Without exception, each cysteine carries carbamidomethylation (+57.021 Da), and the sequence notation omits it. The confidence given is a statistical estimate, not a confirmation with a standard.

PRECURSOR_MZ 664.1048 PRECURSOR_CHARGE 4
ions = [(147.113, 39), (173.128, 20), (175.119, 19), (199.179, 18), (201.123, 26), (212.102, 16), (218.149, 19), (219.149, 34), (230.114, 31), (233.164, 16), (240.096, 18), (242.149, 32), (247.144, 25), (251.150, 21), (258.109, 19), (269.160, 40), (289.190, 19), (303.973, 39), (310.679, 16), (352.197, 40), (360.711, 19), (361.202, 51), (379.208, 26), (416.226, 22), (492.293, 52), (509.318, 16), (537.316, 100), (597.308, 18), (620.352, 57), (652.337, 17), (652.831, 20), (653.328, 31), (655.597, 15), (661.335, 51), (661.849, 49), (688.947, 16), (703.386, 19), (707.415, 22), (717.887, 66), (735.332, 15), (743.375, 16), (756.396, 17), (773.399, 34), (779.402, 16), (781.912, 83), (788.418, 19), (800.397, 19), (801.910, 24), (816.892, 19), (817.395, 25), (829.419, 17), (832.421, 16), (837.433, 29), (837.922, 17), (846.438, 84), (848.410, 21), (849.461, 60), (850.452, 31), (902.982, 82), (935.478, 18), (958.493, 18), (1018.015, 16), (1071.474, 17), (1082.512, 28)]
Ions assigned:
147.113  y1
218.149  y2
289.190  y3
597.308  y10(2+)
661.335  y11(2+)
717.887  y12(2+)
781.912  y13(2+)
846.438  y14(2+)
902.982  y15(2+)
251.150  b2
379.208  b3
492.293  b4
620.352  b5
310.679  b5(2+)
361.202  b6(2+)
849.461  b7
201.123  y2-NH3
652.337  y11-H2O(2+)
652.831  y11-NH3(2+)
773.399  y13-NH3(2+)
837.433  y14-H2O(2+)
837.922  y14-NH3(2+)
958.493  y16-NH3(2+)
703.386  b6-H2O
352.197  b6-H2O(2+)
832.421  b7-NH3
416.226  b7-H2O(2+)
212.102  internal QT-H2O
230.114  internal QT
240.096  internal EQ-H2O
242.149  internal LQ
258.109  internal EQ
653.328  y11-NH3(2+) M+1
Rank 1: HLQLQTQLEQLQEETFRLEAAK
Confidence: 99%
Runners-up: -
Mods: none; Chemical formula: C116H189N33O38; Calculated monoisotopic mass: 2652.3871 Da; Precursor mass error: +1.1 ppm; Matched intensity: 60%; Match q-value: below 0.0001; Taxon: Bos taurus; Observed mass: 2652.390 Da; Residues whose order the peaks leave open: H1-L2, E13-E19

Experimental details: The sample is from Bos taurus. Sample details: material: testes parenchyma. Enzyme: trypsin. Run on Q Exactive, fragmented with HCD.